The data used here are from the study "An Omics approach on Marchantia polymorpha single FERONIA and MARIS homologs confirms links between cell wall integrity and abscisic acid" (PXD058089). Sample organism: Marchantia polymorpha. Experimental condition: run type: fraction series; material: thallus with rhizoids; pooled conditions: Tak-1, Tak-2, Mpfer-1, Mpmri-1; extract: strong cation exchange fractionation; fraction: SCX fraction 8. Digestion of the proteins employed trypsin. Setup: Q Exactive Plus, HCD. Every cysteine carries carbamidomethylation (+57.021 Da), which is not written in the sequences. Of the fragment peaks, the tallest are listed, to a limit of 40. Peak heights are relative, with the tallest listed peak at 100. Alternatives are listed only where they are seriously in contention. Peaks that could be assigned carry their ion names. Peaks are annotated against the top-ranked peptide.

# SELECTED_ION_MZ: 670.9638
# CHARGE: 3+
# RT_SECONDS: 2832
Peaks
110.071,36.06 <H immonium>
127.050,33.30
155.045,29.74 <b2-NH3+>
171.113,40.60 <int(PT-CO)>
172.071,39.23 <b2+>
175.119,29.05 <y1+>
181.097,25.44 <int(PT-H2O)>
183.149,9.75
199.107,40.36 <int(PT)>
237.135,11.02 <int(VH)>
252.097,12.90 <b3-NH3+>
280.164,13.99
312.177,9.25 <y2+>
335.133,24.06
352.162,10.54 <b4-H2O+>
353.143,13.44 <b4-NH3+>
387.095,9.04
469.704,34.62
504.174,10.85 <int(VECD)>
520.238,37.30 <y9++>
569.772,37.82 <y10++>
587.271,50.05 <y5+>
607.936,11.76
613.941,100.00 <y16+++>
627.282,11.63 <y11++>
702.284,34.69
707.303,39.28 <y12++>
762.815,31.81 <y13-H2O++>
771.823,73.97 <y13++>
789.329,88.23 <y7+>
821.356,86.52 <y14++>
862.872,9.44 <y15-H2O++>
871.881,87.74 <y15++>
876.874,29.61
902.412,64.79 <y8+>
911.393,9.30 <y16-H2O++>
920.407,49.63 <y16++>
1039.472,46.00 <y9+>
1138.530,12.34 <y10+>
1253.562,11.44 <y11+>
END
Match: GNPTVECDVHLSDGSMHR (0.99)
PTMs: only the fixed ones
Chemical formula: C80H127N27O30S2
Share of listed intensity explained: 85%
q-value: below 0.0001
Protein: phosphopyruvate hydratase (AXG93_1783s1050, A0A176VF03)
Protein's organism: Marchantia polymorpha